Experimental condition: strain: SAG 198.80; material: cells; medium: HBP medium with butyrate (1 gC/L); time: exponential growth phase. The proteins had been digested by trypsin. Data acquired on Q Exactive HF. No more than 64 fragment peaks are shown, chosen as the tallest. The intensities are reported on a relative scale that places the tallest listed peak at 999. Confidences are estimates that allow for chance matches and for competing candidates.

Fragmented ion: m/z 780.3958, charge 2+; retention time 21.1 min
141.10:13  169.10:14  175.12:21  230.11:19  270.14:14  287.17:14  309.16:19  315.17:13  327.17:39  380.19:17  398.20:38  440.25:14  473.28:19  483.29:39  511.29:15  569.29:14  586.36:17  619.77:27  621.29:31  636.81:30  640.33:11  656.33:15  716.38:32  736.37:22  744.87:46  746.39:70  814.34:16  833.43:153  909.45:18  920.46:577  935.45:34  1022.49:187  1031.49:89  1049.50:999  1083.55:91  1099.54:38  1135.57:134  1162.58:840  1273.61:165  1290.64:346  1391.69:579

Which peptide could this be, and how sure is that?
APTQLESSC(cam)INAIR (prob. 0.99)

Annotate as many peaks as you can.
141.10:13[a(2)]  169.10:14[b(2)]  175.12:21[y(1)]  230.11:19[int TQ]  270.14:14[b(3)]  287.17:14[unassigned]  309.16:19[int PTQ-H2O]  315.17:13[unassigned]  327.17:39[int PTQ]  380.19:17[b(4)-H2O]  398.20:38[b(4)]  440.25:14[int PTQL]  473.28:19[y(4)]  483.29:39[a(5)]  511.29:15[b(5)]  569.29:14[int PTQLE]  586.36:17[y(5)]  619.77:27[unassigned]  621.29:31[unassigned]  636.81:30[y(11)-H2O^2]  640.33:11[b(6)]  656.33:15[unassigned]  716.38:32[unassigned]  736.37:22[y(13)-NH3^2]  744.87:46[y(13)^2]  746.39:70[y(6)]  814.34:16[unassigned]  833.43:153[y(7)]  909.45:18[unassigned]  920.46:577[y(8)]  935.45:34[unassigned]  1022.49:187[unassigned]  1031.49:89[y(9)-H2O]  1049.50:999[y(9)]  1083.55:91[unassigned]  1099.54:38[unassigned]  1135.57:134[unassigned]  1162.58:840[y(10)]  1273.61:165[y(11)-NH3]  1290.64:346[y(11)]  1391.69:579[y(12)]